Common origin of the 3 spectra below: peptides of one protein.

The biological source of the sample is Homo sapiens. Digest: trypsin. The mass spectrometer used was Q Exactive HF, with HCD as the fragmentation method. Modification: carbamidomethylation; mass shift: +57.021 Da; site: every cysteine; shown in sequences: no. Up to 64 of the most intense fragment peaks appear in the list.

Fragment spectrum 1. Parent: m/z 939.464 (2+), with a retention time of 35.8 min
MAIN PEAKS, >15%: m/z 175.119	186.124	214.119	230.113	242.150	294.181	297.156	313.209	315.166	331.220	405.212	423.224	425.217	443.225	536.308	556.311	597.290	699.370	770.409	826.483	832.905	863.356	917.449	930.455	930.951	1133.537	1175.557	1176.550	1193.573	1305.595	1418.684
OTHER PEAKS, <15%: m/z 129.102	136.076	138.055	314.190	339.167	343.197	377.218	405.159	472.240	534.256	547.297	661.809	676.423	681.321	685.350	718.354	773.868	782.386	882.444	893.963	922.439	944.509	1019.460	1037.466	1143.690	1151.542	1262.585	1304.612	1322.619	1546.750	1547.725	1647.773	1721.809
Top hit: NVTQIEPFCLETDRR (prob. 0.99)
Fragment assignments:
- y1, 175.119
- a2, 186.124
- b2, 214.119
- internal TQ, 230.113
- internal QI, 242.150
- b3-18, 297.156
- y2-18, 313.209
- y2-17, 314.190
- b3, 315.166
- y2, 331.220
- internal TQI, 343.197
- internal PFC, 405.159
- b4-18, 425.217
- b4, 443.225
- internal TQIE, 472.240
- y4, 547.297
- b5, 556.311
- y9(2+), 597.290
- y10(2+), 661.809
- b6, 685.350
- y11(2+), 718.354
- y12-17(2+), 773.868
- y12(2+), 782.386
- y13(2+), 832.905
- y14(2+), 882.444
- precursor-18(2+), 930.455
- precursor-17(2+), 930.951
- y9-18, 1175.557
- y9-17, 1176.550
- y9, 1193.573
- y10-18, 1304.612
- y10-17, 1305.595
- y10, 1322.619
- y11-17, 1418.684
- y12-17, 1546.750
- y13-17, 1647.773

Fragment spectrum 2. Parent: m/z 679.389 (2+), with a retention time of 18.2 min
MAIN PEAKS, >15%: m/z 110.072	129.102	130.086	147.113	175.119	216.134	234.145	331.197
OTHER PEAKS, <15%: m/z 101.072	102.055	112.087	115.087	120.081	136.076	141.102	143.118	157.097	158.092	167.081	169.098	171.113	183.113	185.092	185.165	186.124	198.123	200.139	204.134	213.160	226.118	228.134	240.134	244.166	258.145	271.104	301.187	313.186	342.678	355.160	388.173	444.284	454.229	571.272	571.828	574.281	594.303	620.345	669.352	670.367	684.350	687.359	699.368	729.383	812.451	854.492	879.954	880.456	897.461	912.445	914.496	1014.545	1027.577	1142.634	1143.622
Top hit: SKKDDINLLPSK (prob. 0.99)
Fragment assignments:
- y1-18, 129.102
- y1-17, 130.086
- y1, 147.113
- b2-18, 198.123
- b2, 216.134
- y2, 234.145
- y3-18, 313.186
- y3, 331.197
- y4, 444.284
- y10(2+), 571.828
- b5, 574.281
- b6-18, 669.352
- b6, 687.359
- b8-17, 897.461
- b8, 914.496
- y9, 1014.545
- b9, 1027.577
- y10, 1142.634

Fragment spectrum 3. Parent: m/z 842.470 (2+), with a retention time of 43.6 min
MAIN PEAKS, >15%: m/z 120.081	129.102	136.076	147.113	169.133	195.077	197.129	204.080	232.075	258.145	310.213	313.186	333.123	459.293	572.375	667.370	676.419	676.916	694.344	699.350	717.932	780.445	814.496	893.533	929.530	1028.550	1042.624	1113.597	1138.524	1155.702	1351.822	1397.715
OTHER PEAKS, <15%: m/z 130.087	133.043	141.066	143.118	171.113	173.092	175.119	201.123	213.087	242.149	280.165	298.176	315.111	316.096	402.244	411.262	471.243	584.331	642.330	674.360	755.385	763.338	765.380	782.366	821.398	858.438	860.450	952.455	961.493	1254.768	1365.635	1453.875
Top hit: CATPVIIDEILPSKK (prob. 0.99)
Fragment assignments:
- y1-18, 129.102
- y1-17, 130.087
- a1, 133.043
- y1, 147.113
- internal PV-28, 169.133
- internal AT, 173.092
- internal PV, 197.129
- a2, 204.080
- b2, 232.075
- internal TPV-18, 280.165
- internal TPV, 298.176
- internal PVI, 310.213
- internal PSK, 313.186
- b3-18, 315.111
- b3, 333.123
- internal TPVI, 411.262
- y4, 459.293
- internal IIDE, 471.243
- y5, 572.375
- b6, 642.330
- internal PVIIDE, 667.370
- y12(2+), 676.419
- y12(2+) iso1, 676.916
- y13-18(2+), 717.932
- y7, 814.496
- y8, 929.530
- y9, 1042.624
- y10, 1155.702
- y11, 1254.768
- y12, 1351.822

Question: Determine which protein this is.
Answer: Targeting protein for Xklp2 (TPX2, Q9ULW0).

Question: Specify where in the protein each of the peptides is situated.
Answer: CATPVIIDEILPSKK (145-159), SKKDDINLLPSK (346-357), NVTQIEPFCLETDRR (586-600).

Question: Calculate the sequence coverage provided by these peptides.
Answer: A total of 42 of 747 residues (6%).